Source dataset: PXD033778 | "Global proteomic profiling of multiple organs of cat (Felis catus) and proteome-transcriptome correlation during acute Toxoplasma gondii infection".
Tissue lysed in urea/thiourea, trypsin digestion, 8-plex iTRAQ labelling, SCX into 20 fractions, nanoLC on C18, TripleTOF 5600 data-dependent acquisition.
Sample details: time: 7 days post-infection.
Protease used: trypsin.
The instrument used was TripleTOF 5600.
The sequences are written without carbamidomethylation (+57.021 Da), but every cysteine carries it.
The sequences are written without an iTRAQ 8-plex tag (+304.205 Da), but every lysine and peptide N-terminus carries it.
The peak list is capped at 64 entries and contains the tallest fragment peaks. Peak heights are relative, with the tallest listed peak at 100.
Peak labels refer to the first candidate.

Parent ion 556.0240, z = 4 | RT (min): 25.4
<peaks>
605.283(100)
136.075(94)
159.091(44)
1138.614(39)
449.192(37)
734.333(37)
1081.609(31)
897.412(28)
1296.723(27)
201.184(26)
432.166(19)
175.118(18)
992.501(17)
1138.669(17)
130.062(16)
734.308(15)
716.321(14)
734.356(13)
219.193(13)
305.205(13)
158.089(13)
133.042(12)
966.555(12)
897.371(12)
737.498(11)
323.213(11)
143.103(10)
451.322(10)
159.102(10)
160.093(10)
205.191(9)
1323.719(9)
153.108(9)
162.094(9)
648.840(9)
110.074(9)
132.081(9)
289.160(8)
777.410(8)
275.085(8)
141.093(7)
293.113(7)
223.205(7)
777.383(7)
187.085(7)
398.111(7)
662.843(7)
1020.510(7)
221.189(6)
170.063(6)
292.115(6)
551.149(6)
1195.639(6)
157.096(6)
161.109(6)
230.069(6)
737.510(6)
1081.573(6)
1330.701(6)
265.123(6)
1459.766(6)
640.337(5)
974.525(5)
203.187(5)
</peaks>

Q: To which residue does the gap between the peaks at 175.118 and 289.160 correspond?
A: The spacing of 114.042 matches asparagine (N), whose residue mass is 114.043.

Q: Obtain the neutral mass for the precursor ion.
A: Neutral mass = 4 × (m/z − 1.00728) = 2220.067 Da.

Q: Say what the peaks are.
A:
175.118 → y(1) +R
289.160 → y(2) +N
449.192 → y(3) +C
605.283 → y(5) +GV
734.333 → y(6) +E
897.371 → y(7) +Y
737.510 → b(1) +K
1081.609 → b(4) +NDD
1138.614 → b(5) +G
432.166 → y(3)-NH3
716.321 → y(6)-H2O
157.096 → GV internal
293.113 → YE internal
133.042 → imm(C(cam))
136.075 → imm(Y)
159.091 → imm(W)
160.093 → imm(W) isotope

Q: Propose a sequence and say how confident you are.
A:
  KNDDGWYEGVCNR [99%]

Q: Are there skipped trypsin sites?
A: 1: after K1.